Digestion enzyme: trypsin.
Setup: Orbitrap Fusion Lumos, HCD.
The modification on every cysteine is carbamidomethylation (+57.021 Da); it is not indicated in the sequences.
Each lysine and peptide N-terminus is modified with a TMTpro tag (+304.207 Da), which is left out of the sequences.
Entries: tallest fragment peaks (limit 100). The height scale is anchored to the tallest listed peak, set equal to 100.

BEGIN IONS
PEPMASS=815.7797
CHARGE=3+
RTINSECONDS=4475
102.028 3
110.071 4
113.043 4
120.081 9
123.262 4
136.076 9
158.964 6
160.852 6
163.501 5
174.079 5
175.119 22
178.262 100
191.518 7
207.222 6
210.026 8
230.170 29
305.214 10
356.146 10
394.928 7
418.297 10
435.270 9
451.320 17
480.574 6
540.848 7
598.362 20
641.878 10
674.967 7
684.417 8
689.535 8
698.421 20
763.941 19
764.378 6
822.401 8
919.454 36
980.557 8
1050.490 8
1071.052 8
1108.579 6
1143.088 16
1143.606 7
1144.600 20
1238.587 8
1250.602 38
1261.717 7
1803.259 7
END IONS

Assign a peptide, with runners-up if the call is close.
LKTEDSLMPEEEFLR (confidence 99%)

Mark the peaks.
120.081 is immonium F; 175.119 is y_1; 305.214 is whole tag; 356.146 is internal PEE; 418.297 is b_1; 435.270 is y_3; 540.848 is b_4(2+); 598.362 is b_5(2+); 641.878 is b_6(2+); 698.421 is b_7(2+); 763.941 is b_8(2+); 822.401 is y_6; 919.454 is y_7; 1050.490 is y_8; 1071.052 is b_13-NH3(2+); 1250.602 is y_10

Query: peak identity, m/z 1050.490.
m/z 1050.490: y_8, the last 8 residues (MPEEEFLR), charge 1+.

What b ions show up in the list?
b1, b4, b5, b6, b7 and b8.

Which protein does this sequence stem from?
Splicing factor 3A subunit 1 (Sf3a1, Q8K4Z5), residues 683 to 697.

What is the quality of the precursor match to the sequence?
Theory gives m/z 815.7779; the error is then +2.2 ppm.